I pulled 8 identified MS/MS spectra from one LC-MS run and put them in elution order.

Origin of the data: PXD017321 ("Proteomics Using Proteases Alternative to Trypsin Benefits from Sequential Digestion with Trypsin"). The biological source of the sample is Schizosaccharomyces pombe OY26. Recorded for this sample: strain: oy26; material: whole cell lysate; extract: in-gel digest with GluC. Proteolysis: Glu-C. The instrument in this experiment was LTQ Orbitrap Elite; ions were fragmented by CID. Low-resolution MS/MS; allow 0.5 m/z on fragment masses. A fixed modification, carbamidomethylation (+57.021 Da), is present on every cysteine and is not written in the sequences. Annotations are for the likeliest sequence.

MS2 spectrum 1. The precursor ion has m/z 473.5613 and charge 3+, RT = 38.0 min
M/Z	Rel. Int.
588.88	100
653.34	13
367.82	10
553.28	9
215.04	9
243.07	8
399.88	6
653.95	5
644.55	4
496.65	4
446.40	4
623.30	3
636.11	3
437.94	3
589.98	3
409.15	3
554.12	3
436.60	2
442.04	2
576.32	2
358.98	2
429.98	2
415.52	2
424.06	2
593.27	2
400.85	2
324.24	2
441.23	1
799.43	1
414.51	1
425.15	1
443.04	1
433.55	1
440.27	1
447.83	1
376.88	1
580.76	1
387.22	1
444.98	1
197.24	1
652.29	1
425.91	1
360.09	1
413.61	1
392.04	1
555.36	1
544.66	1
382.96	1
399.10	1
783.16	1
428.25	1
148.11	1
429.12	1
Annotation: a(2) (215.04), b(2) (243.07), y(6)++ (367.82), y(4) (446.40), y(9)++ (496.65), y(10)++ (553.28), y(11)++ (588.88), y(12)++ (653.34)
Peptide: LEANAADCKARAE - 99%
PTMs: only the fixed ones; Theoretical neutral mass: 1417.6620 Da; Bonds covered: 6 of 12; Order not fixed by the main ion series: A5-D7, C8-K9, A10-E13

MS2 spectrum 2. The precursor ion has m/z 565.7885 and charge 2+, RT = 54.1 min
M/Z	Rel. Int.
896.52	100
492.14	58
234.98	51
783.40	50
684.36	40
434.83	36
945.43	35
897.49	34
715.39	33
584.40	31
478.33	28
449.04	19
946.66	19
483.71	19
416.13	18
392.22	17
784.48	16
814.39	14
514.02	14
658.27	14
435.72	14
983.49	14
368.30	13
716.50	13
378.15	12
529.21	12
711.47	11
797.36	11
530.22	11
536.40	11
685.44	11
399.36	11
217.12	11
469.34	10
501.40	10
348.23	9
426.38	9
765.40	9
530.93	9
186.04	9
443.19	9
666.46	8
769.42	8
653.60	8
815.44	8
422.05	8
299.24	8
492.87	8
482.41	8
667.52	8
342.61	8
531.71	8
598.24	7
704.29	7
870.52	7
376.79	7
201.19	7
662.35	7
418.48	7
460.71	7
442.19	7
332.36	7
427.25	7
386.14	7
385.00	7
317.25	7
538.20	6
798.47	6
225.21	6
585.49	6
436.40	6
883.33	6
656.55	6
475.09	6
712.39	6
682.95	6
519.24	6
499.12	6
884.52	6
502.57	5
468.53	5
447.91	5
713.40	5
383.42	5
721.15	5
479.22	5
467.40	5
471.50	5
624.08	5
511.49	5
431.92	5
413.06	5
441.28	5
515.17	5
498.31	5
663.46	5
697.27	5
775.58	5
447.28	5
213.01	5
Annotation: b(2) (186.04), y(2) (234.98), b(3) (317.25), y(3) (348.23), b(7)++ (392.22), b(4) (416.13), y(4) (447.28), a(5) (519.24), b(5)-H2O (529.21), y(5) (584.40), y(5) 13C (585.49), b(6) (684.36), b(6) 13C (685.44), y(6)-H2O (697.27), y(6) (715.39), y(6) 13C (716.50), b(7)-H2O (765.40), b(7) (783.40), b(7) 13C (784.48), y(7) (814.39), y(7) 13C (815.44), b(8) (896.52), b(8) 13C (897.49), y(8) (945.43), b(9) (983.49)
Peptide: GKMVMHVISE - 99%
PTMs: none; Theoretical neutral mass: 1129.5624 Da; Bonds covered: 8 of 9; Order not fixed by the main ion series: G1-K2

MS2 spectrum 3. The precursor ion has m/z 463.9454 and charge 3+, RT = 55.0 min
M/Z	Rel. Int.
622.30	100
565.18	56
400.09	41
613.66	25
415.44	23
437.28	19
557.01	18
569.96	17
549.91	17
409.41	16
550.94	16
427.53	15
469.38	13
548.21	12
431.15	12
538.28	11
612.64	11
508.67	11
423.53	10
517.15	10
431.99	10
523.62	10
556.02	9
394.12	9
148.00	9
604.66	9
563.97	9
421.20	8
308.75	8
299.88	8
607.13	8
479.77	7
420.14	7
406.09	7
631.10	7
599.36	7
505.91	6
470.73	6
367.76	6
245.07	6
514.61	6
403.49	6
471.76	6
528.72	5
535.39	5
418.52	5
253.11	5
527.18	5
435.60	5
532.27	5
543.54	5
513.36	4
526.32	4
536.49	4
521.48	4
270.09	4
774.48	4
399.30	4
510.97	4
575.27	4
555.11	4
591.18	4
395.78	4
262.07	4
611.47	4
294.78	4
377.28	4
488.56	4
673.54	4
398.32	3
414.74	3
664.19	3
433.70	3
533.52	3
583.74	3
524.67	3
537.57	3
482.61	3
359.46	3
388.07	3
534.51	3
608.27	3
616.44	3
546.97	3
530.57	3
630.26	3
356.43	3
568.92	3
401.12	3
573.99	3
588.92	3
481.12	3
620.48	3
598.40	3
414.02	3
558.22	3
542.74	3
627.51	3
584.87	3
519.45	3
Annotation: y(1) (148.00), y(2) (262.07), b(2) (270.09), b(5)++ (308.75), b(7)++ (423.53), b(4) (469.38), b(9)++ (508.67), b(10)-H2O++ (556.02), b(10)++ (565.18), b(5) (616.44), b(11)++ (622.30), y(7) (774.48)
Peptide: LRAKFTKIGLNE - 99%
PTMs: none; Theoretical neutral mass: 1388.8140 Da; Bonds covered: 7 of 11; Order not fixed by the main ion series: L1-R2, A3-K4, T6-K7, I8-G9

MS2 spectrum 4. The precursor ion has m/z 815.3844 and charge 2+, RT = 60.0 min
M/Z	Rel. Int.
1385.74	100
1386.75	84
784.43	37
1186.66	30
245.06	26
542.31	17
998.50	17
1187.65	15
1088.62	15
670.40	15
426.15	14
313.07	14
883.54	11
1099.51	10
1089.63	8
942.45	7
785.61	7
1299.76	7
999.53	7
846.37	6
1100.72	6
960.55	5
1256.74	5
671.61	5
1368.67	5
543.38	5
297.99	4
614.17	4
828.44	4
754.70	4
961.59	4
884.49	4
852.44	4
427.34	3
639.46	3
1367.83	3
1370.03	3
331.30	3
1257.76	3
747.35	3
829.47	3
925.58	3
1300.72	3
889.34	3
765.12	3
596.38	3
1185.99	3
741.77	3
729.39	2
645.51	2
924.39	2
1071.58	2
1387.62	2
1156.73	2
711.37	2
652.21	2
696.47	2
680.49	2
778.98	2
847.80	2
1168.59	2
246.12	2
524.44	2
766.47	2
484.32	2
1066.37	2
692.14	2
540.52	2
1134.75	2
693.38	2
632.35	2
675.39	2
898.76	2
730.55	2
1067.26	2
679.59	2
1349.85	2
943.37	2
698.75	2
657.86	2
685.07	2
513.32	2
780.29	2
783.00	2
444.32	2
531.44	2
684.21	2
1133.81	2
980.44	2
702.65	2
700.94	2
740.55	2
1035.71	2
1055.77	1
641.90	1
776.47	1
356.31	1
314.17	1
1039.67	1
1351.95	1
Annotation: y(2) (245.06), b(3)-H2O (313.07), b(3) (331.30), b(4)-H2O (426.15), y(5) (542.31), y(5) 13C (543.38), y(6) (670.40), b(7)-H2O (729.39), b(7) (747.35), y(7) (784.43), y(7) 13C (785.61), b(8)-H2O (828.44), b(8) (846.37), y(8) (883.54), y(8) 13C (884.49), b(9)-H2O (942.45), b(9) (960.55), b(9) 13C (961.59), y(9) (998.50), y(9) 13C (999.53), b(10)-NH3 (1071.58), b(10) (1088.62), b(10) 13C (1089.63), y(10) (1099.51), y(11) (1186.66), y(11) 13C (1187.65), b(12) (1256.74), b(12) 13C (1257.76), y(12) (1299.76), y(12) 13C (1300.72), b(13)-H2O (1367.83), b(13)-NH3 (1368.67), b(13) (1385.74), b(13) 13C (1386.75)
Peptide: NDTISTDVNKPAEPE - 99%
PTMs: none; Theoretical neutral mass: 1628.7530 Da; Bonds covered: 10 of 14; Order not fixed by the main ion series: N1-T3, P11-A12, P14-E15

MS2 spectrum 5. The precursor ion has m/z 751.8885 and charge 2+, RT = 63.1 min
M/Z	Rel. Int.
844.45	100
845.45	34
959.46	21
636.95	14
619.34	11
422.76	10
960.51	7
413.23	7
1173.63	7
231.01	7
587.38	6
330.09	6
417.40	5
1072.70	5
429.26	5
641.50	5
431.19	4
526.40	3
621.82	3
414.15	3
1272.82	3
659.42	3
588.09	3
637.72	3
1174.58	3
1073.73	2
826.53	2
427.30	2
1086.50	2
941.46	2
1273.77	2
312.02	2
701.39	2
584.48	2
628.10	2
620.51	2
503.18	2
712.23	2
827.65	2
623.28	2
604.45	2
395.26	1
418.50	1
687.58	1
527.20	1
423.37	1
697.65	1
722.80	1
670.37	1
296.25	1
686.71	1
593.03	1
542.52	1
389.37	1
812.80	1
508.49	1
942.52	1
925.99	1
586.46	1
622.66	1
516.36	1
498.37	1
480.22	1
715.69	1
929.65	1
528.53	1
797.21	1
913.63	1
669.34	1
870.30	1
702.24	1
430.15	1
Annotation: b(2) (231.01), b(3) (330.09), b(4)-H2O (413.23), y(3) (417.40), y(3) 13C (418.50), y(7)++ (422.76), b(4) (431.19), b(5)-H2O (526.40), b(5)-H2O 13C (527.20), y(10)++ (587.38), y(5) (619.34), y(5) 13C (620.51), y(11)++ (636.95), b(6)-H2O (641.50), b(6) (659.42), y(7)-H2O (826.53), y(7)-H2O 13C (827.65), y(7) (844.45), y(7) 13C (845.45), y(8)-H2O (941.46), y(8) (959.46), y(8) 13C (960.51), y(9) (1072.70), y(9) 13C (1073.73), b(10) (1086.50), y(10) (1173.63), y(10) 13C (1174.58), y(11) (1272.82), y(11) 13C (1273.77)
Peptide: TEVTIDPKSDRLE - 99%
PTMs: none; Theoretical neutral mass: 1501.7624 Da; Bonds covered: 7 of 12; Order not fixed by the main ion series: T1-E2, P7-K8, S9-D10, R11-E13

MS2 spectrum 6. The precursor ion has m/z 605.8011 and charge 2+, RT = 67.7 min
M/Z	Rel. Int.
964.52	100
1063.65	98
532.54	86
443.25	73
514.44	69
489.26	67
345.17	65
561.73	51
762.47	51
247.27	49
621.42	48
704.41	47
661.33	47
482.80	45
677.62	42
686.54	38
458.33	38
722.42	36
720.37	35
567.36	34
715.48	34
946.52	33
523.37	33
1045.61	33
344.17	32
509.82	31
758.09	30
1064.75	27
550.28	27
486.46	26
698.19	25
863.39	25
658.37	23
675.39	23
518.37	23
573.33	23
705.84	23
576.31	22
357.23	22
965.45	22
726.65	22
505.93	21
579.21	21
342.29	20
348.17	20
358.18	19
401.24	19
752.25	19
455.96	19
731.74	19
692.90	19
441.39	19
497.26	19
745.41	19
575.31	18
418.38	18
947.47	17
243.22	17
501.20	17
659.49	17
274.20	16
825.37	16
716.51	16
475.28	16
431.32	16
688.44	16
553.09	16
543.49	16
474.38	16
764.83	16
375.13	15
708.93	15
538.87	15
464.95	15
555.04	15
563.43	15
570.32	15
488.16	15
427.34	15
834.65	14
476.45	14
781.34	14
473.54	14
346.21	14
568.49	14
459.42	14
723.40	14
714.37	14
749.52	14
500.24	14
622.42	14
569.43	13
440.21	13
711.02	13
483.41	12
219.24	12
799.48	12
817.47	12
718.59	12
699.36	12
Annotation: a(2) (219.24), b(2) or y(2) (247.27), b(3) (348.17), y(3)-H2O (357.23), y(3) (375.13), b(4)-H2O (431.32), y(4) (489.26), b(5) (550.28), y(5)-NH3 (573.33), b(6) (621.42), b(6) 13C (622.42), y(6) (661.33), b(7)-H2O (704.41), b(7) (722.42), b(7) 13C (723.40), y(7)-NH3 (745.41), y(7) (762.47), y(9) (964.52), y(9) 13C (965.45), y(10) (1063.65), y(10) 13C (1064.75)
Peptide: FVTTTATNQVE - 95%; alternatively VFTTTATNQVE - 5%
Two adjacent residues could be the other way round.
PTMs: none; Theoretical neutral mass: 1209.5877 Da; Bonds covered: 8 of 10; Order not fixed by the main ion series: Q9-E11

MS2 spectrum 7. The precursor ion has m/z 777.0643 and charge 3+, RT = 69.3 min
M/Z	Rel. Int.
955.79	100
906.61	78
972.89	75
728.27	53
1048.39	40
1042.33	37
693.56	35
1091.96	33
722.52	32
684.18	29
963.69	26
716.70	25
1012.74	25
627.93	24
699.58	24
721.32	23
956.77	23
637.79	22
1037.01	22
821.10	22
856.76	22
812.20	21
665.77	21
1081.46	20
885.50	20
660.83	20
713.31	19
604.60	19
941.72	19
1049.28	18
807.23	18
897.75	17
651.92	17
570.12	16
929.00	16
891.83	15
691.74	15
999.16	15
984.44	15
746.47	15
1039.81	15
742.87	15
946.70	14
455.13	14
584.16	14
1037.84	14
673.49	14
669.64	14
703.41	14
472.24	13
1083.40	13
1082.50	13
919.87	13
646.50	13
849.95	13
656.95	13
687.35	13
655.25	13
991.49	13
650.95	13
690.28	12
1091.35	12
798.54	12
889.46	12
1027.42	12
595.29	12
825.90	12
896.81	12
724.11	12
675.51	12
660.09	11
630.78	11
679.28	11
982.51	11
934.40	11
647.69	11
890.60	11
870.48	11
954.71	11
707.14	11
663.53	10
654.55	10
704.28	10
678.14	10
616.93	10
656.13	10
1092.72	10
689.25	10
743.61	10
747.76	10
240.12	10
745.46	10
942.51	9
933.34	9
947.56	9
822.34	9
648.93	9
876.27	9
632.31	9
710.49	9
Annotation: b(2)-H2O (240.12), y(6) (632.31), b(11)++ (656.95), y(7) (689.25), b(20)+++ (728.27), b(14)++ (821.10), y(9) (889.46), y(17)++ (929.00), b(17)++ (955.79), y(18)++ (972.89), b(8) (982.51), b(18)++ (1012.74), b(19)++ (1048.39), b(20)++ (1091.96)
Peptide: (ac)-SQKSQFAYRSSKSIGLVNASE - 99%
PTMs: acetylation on the N-terminus; Theoretical neutral mass: 2328.1710 Da; Bonds covered: 11 of 20; Order not fixed by the main ion series: S1-K3, Q5-Y8, R9-S11, S13-I14, L16-V17

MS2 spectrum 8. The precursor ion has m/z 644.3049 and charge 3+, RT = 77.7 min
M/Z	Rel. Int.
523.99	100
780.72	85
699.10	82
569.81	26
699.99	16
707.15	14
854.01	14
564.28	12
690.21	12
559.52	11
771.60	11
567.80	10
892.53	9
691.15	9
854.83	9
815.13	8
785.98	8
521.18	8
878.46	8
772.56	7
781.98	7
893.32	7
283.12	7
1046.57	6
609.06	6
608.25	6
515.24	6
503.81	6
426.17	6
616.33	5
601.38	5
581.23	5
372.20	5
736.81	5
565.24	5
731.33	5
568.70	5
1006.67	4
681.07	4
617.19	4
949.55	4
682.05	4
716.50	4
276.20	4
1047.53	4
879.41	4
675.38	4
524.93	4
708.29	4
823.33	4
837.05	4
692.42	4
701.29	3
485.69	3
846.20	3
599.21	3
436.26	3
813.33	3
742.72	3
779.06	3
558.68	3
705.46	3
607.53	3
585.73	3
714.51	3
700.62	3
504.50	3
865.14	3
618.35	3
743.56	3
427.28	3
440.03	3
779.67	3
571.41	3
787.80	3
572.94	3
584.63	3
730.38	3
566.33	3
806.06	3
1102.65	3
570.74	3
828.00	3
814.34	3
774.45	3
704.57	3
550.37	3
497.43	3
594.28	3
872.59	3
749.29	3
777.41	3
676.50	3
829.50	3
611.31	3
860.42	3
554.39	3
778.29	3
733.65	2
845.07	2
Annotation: y(2) (276.20), b(3) (372.20), y(3) (436.26), y(4) (564.28), y(4) 13C (565.24), y(9)++ (567.80), y(13)+++ (569.81), y(11)-H2O++ or y(11)-NH3++ (690.21), y(5) (692.42), y(11)++ (699.10), y(12)-H2O++ (771.60), y(12)++ (780.72), y(13)++ (854.01), y(7) (878.46), y(7) 13C (879.41), b(14)++ (892.53)
Peptide: (pyro)-QIFYDFQKGEQKCKE - 99%
PTMs: cyclisation to pyroglutamate on the N-terminus; Theoretical neutral mass: 1929.8931 Da; Bonds covered: 10 of 14; Order not fixed by the main ion series: Q1-I2, D5-F6, Q7-K8, G9-E10